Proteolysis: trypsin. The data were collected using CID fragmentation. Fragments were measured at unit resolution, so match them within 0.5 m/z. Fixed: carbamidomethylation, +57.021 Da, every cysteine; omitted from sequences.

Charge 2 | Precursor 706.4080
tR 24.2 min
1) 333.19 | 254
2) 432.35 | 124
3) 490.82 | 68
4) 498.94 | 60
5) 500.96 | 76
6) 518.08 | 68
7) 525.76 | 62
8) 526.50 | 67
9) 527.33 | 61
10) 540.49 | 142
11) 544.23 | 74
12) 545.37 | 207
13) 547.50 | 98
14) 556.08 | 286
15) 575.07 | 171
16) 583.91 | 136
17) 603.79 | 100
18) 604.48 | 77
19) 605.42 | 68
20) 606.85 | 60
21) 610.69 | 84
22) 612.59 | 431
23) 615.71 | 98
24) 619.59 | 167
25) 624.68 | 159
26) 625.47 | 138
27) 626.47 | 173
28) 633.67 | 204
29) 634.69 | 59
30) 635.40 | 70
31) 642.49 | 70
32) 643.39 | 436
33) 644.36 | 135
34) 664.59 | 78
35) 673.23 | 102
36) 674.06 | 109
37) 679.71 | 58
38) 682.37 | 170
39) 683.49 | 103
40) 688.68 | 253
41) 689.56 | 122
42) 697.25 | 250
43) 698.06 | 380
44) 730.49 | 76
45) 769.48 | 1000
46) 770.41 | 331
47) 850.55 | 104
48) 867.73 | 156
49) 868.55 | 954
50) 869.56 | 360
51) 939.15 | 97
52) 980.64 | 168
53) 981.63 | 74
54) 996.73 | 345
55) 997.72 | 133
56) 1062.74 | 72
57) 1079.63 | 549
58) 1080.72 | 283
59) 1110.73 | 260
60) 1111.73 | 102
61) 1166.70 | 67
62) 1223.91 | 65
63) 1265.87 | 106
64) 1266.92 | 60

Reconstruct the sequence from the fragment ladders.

For the precursor at m/z 706.4080 in charge state 2+, the neutral mass is 1410.801 Da.

y series read C-terminus first; origin at water plus a proton (19.018):
y? 333.19: +314.17 = a gap, perhaps K/Q + W
y? 432.35: +99.16 = V
y? 545.37: +113.02 = L/I
y? 682.37: +137.00 = H
y? 769.48: +87.11 = S
y? 868.55: +99.07 = V
y? 996.73: +128.18 = K/Q
y? 1110.73: +114.00 = N
y? 1223.91: +113.18 = L/I
Subtract the last y ion from the whole peptide (MH+): 187.90 = a gap, perhaps G + M, or S + T

Start at 1.007 (a proton) and follow the b series from the N-terminus:
b? 544.23: +543.22 = unidentified residues
b? 643.39: +99.16 = V
b? 730.49: +87.10 = S
b? 980.64: +250.15 = a gap, perhaps H + L/I, or S + Y
b? 1079.63: +98.99 = V
b? 1166.70: +87.07 = S
b? 1265.87: +99.17 = V
Subtracting water and the last b ion from MH+: 127.93 = K/Q

That gives <gap 187.90>LN(K/Q)VSHLVSV(K/Q); these steps do not settle the rest. Read L as L or I.

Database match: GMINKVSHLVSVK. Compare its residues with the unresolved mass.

GM weighs 188.062, for the gap of 187.90.
Peptide mass: 1410.802 Da (calculated).

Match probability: 99%
Peak labels:
y3: 333.19
y4: 432.35
y5: 545.37
y6: 682.37
y7: 769.48
y8: 868.55
y9: 996.73
y9++: 498.94
y10: 1110.73
y10++: 556.08
y11: 1223.91
y11++: 612.59
b5: 544.23
b6: 643.39
b7: 730.49
b9: 980.64
b10: 1079.63
b10++: 540.49
b11: 1166.70
b11++: 583.91
b12: 1265.87
y6-H2O: 664.59
y8-H2O: 850.55
b10-NH3: 1062.74
prec-H2O++: 697.25
b6 M+1: 644.36
y7 M+1: 770.41
y8 M+1: 869.56
b9 M+1: 981.63
y9 M+1: 997.72
b10 M+1: 1080.72
y10 M+1: 1111.73
b12 M+1: 1266.92